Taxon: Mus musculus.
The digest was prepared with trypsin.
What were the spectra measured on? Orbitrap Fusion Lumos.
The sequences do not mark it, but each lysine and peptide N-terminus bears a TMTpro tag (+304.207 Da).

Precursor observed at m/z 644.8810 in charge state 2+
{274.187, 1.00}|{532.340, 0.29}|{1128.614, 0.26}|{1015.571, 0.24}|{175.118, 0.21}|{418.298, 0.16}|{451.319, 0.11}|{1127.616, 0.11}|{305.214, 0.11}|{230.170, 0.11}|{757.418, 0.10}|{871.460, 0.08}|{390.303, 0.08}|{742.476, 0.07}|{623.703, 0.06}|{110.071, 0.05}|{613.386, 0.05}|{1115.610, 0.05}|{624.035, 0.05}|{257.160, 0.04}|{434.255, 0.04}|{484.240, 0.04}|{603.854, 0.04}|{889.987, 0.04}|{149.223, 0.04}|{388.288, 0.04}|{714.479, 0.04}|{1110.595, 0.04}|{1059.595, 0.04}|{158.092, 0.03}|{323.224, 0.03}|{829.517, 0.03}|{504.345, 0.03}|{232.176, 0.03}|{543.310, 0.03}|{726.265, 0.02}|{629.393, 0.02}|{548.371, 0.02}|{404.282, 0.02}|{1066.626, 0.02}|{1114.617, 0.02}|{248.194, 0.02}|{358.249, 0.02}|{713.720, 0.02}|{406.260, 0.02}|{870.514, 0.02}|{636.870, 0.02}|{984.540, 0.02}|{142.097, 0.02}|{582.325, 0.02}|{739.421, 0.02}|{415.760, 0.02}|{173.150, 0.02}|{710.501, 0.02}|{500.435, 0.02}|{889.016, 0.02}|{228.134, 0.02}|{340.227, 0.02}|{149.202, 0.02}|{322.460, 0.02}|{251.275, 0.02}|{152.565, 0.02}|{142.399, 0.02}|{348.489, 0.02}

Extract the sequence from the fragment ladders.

Precursor m/z 644.8810, charge 2+, neutral mass 1287.747 Da.

In the y series, reading runs from the C-terminus and begins at water plus a proton (19.018):
y1 175.118: +156.100 = R
y2 274.187: +99.069 = V
y? 757.418: +483.231 = residues not identified by this step
y? 871.460: +114.042 = N
Mass difference, last y ion to MH+: 417.29 = L/I with the terminal +304.21

From a start of one proton (1.007), the b ions read from the N-terminal end:
b1 418.298: +417.291 = L/I with the terminal +304.21
b2 532.340: +114.042 = N
b3 629.393: +97.053 = P
b4 742.476: +113.083 = L/I
b? 1015.571: +273.095 = a mass that would fit S + W
The whole peptide (MH+ - H2O) lies 255.17 above the last b ion, matching a mass that would fit R + V

What the steps support is LNPL[273.095 Da]VR; they leave the rest open. Read L as L or I.

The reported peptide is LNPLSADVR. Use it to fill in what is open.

- SAD: calculated 273.096, observed 273.095
The whole peptide comes to 1287.747 Da, against 1287.747 measured.

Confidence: 0.99
Fragment annotation: y1 (175.12); y2 (274.19); y7 (757.42); y8 (871.46); b1 (418.30); b2 (532.34); b3 (629.39); b4 (742.48); b7 (1015.57); y1-NH3 (158.09); y2-NH3 (257.16); a1 (390.30); a2 (504.35); a4 (714.48); int PLSAD (484.24); tag ion (305.21)